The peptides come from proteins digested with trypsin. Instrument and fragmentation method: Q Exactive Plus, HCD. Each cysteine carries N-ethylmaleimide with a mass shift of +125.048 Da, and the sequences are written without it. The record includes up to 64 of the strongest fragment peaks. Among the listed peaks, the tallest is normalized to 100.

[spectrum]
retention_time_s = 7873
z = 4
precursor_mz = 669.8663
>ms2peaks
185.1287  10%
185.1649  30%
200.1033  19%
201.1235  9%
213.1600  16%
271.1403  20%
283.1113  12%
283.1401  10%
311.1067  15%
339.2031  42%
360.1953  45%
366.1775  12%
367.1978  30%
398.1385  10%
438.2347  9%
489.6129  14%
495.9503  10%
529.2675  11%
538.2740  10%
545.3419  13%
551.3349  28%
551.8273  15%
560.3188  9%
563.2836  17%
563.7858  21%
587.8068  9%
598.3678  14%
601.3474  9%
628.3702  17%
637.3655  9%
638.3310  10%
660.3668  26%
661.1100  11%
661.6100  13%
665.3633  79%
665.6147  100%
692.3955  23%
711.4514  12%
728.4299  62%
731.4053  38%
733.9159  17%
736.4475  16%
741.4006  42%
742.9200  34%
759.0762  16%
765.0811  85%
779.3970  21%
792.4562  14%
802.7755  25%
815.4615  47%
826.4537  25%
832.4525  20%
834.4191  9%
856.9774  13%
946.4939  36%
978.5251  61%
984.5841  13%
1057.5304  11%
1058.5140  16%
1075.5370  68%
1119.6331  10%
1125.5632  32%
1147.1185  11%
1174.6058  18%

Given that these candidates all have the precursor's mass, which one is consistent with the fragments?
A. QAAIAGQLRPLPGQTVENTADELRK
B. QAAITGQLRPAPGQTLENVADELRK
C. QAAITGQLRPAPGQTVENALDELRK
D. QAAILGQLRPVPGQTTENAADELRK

A = QAAIAGQLRPLPGQTVENTADELRK. Matched b and y fragment ions: 18 for A, 9 for B, 9 for C and 9 for D.

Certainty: 0.99
What each peak is: 185.1287 (int(AI)) | 200.1033 (b2) | 201.1235 (int(TV)) | 271.1403 (b3) | 283.1401 (int(PGQ)) | 367.1978 (b4-17) | 438.2347 (b5-17) | 529.2675 (y9-18(2+)) | 538.2740 (y9(2+)) | 545.3419 (y4) | 551.3349 (b11-18(2+)) | 551.8273 (b11-17(2+)) | 587.8068 (y10(2+)) | 628.3702 (b13-18(2+)) | 638.3310 (y11(2+)) | 660.3668 (y5) | 665.3633 (parent-18(4+)) | 665.6147 (parent-17(4+)) | 692.3955 (b14-18(2+)) | 731.4053 (y6) | 741.4006 (y20(3+)) | 742.9200 (b15-18(2+)) | 765.0811 (y21(3+)) | 779.3970 (y14(2+)) | 792.4562 (b16-18(2+)) | 802.7755 (y22(3+)) | 826.4537 (y23(3+)) | 832.4525 (y7) | 856.9774 (b17-18(2+)) | 946.4939 (y8) | 1057.5304 (y9-18) | 1058.5140 (y9-17) | 1075.5370 (y9) | 1147.1185 (y21(2+)) | 1174.6058 (y10)